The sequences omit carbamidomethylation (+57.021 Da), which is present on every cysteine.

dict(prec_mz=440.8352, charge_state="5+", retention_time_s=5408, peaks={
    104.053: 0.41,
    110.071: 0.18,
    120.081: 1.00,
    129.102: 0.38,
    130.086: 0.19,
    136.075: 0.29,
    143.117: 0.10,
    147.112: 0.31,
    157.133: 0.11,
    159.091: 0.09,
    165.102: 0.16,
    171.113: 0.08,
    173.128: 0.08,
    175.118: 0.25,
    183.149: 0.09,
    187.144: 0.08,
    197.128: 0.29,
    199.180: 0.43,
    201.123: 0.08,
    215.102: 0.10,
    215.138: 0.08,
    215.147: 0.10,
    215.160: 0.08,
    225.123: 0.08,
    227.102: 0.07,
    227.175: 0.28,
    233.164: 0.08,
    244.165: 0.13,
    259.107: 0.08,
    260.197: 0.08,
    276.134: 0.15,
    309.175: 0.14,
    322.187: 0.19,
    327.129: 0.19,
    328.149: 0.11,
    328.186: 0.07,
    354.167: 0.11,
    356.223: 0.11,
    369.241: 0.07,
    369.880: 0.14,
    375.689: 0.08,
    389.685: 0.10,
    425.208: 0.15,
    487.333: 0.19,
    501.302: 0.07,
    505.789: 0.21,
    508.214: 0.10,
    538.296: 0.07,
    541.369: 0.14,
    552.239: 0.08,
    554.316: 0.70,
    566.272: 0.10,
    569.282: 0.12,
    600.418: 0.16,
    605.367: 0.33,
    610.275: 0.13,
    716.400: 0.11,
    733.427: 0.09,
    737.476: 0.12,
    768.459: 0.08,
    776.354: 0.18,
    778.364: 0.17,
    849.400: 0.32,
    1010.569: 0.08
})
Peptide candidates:
1. AVAHACPAALMPGSEHLALKR: 99%
Mods: only the fixed ones
Molecular formula: C95H158N30O26S2
Cleavages seen: 11 of 20
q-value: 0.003
Neutral mass: 2199.140 Da
Peptide ends: one end was not made by the enzyme
Order not shown by the fragments: A1-V2, A3-C6, L10-M11, G13-E15, A18-K20
Marked peaks:
mz,ion
104.05,imm M
110.07,imm H
143.12,a2
171.11,b2
175.12,y1
322.19,internal-HLA
354.17,b7 2+
369.24,y6 2+
369.88,y10 3+
389.69,b8 2+
425.21,b9 2+
487.33,y4
505.79,y9 2+
508.21,internal-PGSEH
554.32,y10 2+
600.42,y5
610.28,b6
737.48,y6
778.36,b8
849.40,b9
1010.57,y9

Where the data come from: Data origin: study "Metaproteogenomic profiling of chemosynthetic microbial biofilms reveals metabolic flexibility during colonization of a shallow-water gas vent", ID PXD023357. Conditions of this sample: organism: microbial mat metagenome (Epsilon- and Gammaproteobacteria); material: filamentous microbial biofilm; setting: shallow-water marine gas vent, about 3 m depth; extract: total protein, Laemmli buffer and urea, in-gel trypsin digest; method: label-free nanoLC-MS/MS, C18, Q Exactive HF, data-dependent acquisition. The proteins were cleaved with trypsin.